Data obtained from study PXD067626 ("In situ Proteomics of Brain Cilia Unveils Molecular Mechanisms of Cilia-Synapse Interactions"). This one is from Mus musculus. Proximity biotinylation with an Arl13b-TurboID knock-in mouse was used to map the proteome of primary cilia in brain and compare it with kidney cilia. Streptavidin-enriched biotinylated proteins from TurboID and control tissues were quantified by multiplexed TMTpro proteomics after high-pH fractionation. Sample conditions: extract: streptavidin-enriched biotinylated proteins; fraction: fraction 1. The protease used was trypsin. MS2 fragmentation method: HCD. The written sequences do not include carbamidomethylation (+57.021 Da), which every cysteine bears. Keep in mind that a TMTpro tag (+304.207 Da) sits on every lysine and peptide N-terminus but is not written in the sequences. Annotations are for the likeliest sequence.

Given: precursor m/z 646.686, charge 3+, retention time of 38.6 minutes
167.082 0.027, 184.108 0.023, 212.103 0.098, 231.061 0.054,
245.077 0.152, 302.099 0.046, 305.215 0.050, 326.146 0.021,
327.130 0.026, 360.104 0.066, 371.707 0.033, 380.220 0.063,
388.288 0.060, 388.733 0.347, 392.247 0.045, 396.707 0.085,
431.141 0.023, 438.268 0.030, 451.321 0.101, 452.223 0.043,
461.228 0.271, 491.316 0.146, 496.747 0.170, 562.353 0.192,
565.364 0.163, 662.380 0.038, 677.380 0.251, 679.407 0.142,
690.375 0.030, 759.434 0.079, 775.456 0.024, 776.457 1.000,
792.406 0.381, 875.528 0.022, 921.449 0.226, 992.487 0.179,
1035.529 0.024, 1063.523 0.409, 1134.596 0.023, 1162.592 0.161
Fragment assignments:
* 184.108 = int(PN-CO)
* 212.103 = int(PN)
* 231.061 = int(DD)
* 245.077 = int(DE)
* 302.099 = int(ADD)
* 305.215 = intact tag
* 326.146 = int(PNN)
* 360.104 = int(DDE)
* 380.220 = y4-NH3++
* 388.733 = y4++
* 392.247 = b1
* 431.141 = int(ADDE)
* 438.268 = y5++
* 451.321 = y1
* 491.316 = b2
* 562.353 = b3
* 565.364 = y2
* 662.380 = y3-NH3
* 677.380 = b4
* 679.407 = y3
* 759.434 = y4-NH3
* 776.457 = y4
* 792.406 = b5
* 875.528 = y5
* 921.449 = b6
* 992.487 = b7
* 1035.529 = a8
* 1063.523 = b8
* 1134.596 = a9
* 1162.592 = b9
Assignment: SVADDEAAVPNNK (99%)
Modified residues: only the fixed ones; Share of listed intensity explained: 86%; From protein: L-lactate dehydrogenase B chain (Ldhb, P16125); Location: 11-23; Species: Mus musculus; Observed mass: 1937.036 Da; Termini: one end was not made by the enzyme